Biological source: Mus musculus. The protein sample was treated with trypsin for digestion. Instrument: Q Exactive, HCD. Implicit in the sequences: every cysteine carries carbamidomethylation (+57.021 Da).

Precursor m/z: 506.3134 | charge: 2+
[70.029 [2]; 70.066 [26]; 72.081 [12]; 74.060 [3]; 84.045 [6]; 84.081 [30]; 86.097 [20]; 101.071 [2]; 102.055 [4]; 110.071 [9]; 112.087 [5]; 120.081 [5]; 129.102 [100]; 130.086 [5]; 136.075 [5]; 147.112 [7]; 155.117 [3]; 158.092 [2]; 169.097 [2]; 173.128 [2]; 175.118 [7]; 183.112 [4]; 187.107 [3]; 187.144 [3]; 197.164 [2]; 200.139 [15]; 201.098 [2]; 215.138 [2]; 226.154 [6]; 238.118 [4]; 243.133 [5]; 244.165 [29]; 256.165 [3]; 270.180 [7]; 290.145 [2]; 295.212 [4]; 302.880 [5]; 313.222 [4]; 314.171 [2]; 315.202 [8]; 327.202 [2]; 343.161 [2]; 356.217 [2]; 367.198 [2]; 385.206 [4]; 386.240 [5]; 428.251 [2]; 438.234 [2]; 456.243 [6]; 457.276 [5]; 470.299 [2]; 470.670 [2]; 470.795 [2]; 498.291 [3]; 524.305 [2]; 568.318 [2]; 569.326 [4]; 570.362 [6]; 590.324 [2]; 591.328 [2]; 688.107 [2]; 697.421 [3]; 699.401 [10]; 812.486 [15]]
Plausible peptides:
1. AKLELAAAPK - very high
Precursor error: -0.2 ppm; Intensity explained: 72%; Backbone bonds with an ion: 9 of 9; Protein match: Titin (Ttn, A2ASS6); Taxon: Mus musculus; Order not shown by the fragments: none
Marked peaks: 70.066 [imm(P)] | 84.045 [imm(E-H2O)] | 84.081 [imm(K-NH3)] | 86.097 [imm(L/I)] | 102.055 [imm(E)] | 129.102 [y1-H2O+] | 130.086 [y1-NH3+] | 147.112 [y1+] | 183.112 [b2-NH3+] | 200.139 [b2+] | 226.154 [y2-H2O+] | 244.165 [y2+] | 256.165 [int. LAA] | 295.212 [b3-H2O+] | 313.222 [b3+] | 314.171 [int. ELA] | 315.202 [y3+] | 327.202 [int. LAAA] | 356.217 [int. LEL] | 385.206 [int. ELAA] | 386.240 [y4+] | 457.276 [y5+] | 470.795 [y9++] | 570.362 [y6+] | 697.421 [b7+] | 699.401 [y7+] | 812.486 [y8+]